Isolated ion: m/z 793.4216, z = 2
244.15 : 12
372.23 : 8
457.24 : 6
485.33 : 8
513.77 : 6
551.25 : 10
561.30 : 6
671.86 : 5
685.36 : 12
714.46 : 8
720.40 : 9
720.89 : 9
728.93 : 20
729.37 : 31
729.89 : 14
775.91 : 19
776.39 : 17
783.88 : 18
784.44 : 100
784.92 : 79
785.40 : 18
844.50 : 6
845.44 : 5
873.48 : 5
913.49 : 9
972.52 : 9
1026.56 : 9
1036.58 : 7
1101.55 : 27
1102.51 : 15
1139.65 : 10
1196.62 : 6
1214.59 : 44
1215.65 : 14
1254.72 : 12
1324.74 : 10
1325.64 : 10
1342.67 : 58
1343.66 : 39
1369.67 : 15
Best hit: ERGEQLMQELKPK
Assignment confidence: 99%
Molecular formula: C67H116N20O22S
Mass error: -0.5 ppm
Cleavages seen: 7 of 12
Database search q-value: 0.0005
Taxon: Acidithiobacillus caldus
Explained peaks: [(244.15, "y2"), (372.23, "y3"), (485.33, "y4"), (551.25, "b9 2+"), (671.86, "b11 2+"), (685.36, "a6"), (729.37, "y12 2+"), (784.44, "p-H2O 2+"), (844.50, "b7"), (873.48, "y7"), (972.52, "b8"), (1101.55, "b9"), (1102.51, "b9 isotope"), (1196.62, "b10-H2O"), (1214.59, "b10"), (1215.65, "b10 isotope"), (1324.74, "b11-H2O"), (1342.67, "b11"), (1343.66, "b11 isotope")]

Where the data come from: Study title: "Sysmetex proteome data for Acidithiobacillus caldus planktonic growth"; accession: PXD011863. Derived from Acidithiobacillus caldus. Cells pelleted, proteins acetone-precipitated, urea/thiourea dissolved, reduced, alkylated, digested with LysC and trypsin, STAGE-tip cleanup; nanoUPLC HSS T3 C18, 180 min gradient, LTQ Orbitrap Elite positive mode, CID ion-trap MS/MS. The sample: material: planktonic cells. Cleavage enzyme: trypsin. Which instrument? LTQ Orbitrap Elite. MS2 resolution: low (0.5 m/z tolerance).